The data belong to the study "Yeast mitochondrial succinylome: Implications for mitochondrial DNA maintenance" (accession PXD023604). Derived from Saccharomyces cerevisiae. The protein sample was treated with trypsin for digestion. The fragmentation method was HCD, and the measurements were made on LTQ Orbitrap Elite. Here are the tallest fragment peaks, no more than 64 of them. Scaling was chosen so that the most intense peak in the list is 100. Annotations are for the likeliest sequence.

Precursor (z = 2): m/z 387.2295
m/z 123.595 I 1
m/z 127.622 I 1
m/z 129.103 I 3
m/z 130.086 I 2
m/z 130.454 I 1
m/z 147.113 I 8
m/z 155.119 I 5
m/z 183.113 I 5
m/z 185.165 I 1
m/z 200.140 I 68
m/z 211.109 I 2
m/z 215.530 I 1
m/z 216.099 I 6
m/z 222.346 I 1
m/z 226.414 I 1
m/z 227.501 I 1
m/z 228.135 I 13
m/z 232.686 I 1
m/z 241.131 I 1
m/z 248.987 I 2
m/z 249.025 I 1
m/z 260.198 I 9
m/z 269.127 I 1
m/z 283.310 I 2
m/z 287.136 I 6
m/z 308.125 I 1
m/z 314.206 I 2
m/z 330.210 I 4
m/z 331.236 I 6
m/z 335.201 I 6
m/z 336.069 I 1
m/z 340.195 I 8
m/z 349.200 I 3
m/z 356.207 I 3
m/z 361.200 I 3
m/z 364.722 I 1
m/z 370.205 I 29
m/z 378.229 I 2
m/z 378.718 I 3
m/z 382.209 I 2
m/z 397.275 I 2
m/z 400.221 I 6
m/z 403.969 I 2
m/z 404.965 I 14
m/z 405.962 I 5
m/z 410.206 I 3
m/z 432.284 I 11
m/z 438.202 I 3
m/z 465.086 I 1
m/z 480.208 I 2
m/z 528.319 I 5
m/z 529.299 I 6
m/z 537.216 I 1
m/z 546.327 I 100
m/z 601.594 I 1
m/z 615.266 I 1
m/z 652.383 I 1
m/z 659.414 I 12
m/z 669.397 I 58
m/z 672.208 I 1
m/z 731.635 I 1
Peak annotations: 546.33 is y5 | 200.14 is a2 | 228.14 is b2 | 659.41 is y6 | 432.28 is y4 | 260.20 is y2 | 147.11 is y1 | 287.14 is int. NTA | 529.30 is y5-17 | 216.10 is int. NT | 400.22 is int. INTA | 331.24 is y3 | 528.32 is y5-18 | 330.21 is y6^2 | 378.72 is parent-17^2 | 129.10 is y1-18 | 130.09 is y1-17 | 211.11 is b2-17 | 314.21 is y3-17 | 378.23 is parent-18^2 | 269.13 is int. NTA-18
Best candidate: NINTALK
Confidence in the match: confident, 99%
Mods: none; Elemental formula: C33H60N10O11; Bond coverage: 6 of 6; From protein: Potassium-activated aldehyde dehydrogenase, mitochondrial (ALD4, P46367); Position in protein: 457-463; Cleavage: one end was not made by the enzyme; Stretches of unproven order: none